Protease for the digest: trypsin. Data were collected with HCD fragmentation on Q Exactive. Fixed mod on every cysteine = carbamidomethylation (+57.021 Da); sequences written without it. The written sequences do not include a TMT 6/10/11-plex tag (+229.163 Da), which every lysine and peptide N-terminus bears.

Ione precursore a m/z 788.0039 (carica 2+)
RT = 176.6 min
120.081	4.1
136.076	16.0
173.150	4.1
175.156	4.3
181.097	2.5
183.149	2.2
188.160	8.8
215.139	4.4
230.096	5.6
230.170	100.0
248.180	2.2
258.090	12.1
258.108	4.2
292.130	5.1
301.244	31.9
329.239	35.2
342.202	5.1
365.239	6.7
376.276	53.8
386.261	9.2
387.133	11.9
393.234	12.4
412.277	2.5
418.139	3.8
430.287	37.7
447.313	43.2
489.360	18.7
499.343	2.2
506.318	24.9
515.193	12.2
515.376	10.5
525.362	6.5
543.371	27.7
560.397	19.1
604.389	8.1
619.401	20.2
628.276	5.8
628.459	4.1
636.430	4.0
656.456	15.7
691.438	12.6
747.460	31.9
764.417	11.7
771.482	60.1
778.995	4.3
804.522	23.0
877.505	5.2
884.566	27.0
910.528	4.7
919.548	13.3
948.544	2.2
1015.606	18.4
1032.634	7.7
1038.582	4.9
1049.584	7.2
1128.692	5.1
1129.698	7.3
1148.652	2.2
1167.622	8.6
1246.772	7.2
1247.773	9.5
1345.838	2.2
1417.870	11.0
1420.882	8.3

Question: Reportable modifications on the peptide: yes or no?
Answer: No, none.

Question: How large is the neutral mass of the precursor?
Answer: Take the m/z, subtract 1.00728, multiply what remains by 2, and you get 1573.993 Da.

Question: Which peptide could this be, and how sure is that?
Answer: {"VTLLDLMIAK": "secure"}

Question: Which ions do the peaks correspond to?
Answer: 376.276 = y1; 447.313 = y2; 560.397 = y3; 691.438 = y4; 804.522 = y5; 919.548 = y6; 1032.634 = y7; 1246.772 = y9; 329.239 = b1; 430.287 = b2; 543.371 = b3; 656.456 = b4; 771.482 = b5; 884.566 = b6; 1015.606 = b7; 1128.692 = b8; 412.277 = b2-H2O; 525.362 = b3-H2O; 301.244 = a1; 515.376 = a3; 628.459 = a4; 778.995 = precursor-H2O++; 215.139 = TL internal; 342.202 = LLD internal; 230.170 = intact tag; 1247.773 = y9 isotope